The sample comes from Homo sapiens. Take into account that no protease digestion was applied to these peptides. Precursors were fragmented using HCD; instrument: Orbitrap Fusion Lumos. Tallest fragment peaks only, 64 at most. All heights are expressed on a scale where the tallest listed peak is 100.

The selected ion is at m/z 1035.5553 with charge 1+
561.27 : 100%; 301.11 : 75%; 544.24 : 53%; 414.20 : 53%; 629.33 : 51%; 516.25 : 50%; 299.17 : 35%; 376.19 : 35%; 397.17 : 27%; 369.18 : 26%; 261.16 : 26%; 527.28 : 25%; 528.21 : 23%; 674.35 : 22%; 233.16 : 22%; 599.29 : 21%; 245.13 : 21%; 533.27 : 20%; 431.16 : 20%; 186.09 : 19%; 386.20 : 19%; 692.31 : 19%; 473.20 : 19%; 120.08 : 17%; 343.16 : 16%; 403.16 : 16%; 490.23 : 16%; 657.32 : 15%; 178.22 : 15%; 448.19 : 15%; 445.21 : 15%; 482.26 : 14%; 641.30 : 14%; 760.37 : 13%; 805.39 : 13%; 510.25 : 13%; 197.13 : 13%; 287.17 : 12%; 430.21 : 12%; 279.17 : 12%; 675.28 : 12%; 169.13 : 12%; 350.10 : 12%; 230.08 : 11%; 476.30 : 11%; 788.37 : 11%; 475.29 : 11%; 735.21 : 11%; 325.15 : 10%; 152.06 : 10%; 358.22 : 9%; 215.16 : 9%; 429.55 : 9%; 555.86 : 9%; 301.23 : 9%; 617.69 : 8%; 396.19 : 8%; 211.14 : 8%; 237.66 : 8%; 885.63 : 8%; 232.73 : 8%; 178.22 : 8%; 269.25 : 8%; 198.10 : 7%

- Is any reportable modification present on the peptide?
  No, nothing to report.

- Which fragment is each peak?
  475.29  y4
261.16  b2
376.19  b3
490.23  b4
561.27  b5
674.35  b6
805.39  b7
473.20  b4-NH3
544.24  b5-NH3
657.32  b6-NH3
788.37  b7-NH3
233.16  a2
533.27  a5
299.17  int(NAI)
301.11  int(DNA)
343.16  int(LDN)
358.22  int(IMI)
414.20  int(LDNA)
430.21  int(NAIM)
120.08  immonium F

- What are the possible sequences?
  FLDNAIMIV
Reliability: near certain, 99%

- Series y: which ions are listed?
  y4.